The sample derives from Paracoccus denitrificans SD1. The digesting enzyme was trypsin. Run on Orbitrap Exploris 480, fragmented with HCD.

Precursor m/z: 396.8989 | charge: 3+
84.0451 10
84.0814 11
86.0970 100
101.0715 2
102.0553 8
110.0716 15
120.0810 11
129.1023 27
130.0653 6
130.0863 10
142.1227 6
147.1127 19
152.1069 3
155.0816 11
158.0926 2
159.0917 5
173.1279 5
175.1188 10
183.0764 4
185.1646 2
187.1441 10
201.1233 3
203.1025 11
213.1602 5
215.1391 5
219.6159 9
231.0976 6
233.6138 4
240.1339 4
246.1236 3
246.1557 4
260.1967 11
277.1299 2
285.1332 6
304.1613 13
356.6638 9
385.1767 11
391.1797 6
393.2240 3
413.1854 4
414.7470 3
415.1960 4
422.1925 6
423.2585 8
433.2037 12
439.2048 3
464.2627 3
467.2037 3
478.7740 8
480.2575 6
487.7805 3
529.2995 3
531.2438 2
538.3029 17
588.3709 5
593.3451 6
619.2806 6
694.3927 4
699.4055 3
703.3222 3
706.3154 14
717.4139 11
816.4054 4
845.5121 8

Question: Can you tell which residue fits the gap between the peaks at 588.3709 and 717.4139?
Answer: Gap 129.0430: glutamate (E), residue mass 129.0426.

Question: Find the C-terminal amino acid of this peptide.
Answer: That is lysine (K).

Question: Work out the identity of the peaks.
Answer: {"84.0451": "Imm-E-18", "84.0814": "Imm-K-17", "86.0970": "Imm-L/I", "102.0553": "Imm-E", "129.1023": "y1-18", "130.0863": "y1-17", "147.1127": "y1", "187.1441": "y3^2", "203.1025": "int(TE-28)", "215.1391": "b2", "231.0976": "int(TE)", "260.1967": "y2", "414.7470": "y7-17^2", "423.2585": "y7^2", "478.7740": "y8-18^2", "487.7805": "y8^2", "529.2995": "y9-18^2", "538.3029": "y9^2", "588.3709": "y5", "699.4055": "y6-18", "717.4139": "y6", "816.4054": "b7", "845.5121": "y7"}

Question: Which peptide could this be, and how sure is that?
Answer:
1) LTEKETNILK, confident

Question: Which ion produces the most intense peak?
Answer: The ion Imm-L/I gives the peak at m/z 86.0970; it corresponds to the immonium ion of leucine or isoleucine.

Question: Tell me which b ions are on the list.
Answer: b2 and b7.

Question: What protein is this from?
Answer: Two component transcriptional regulator, winged helix family (Pden_2374, A1B4M0), residues 156 to 165.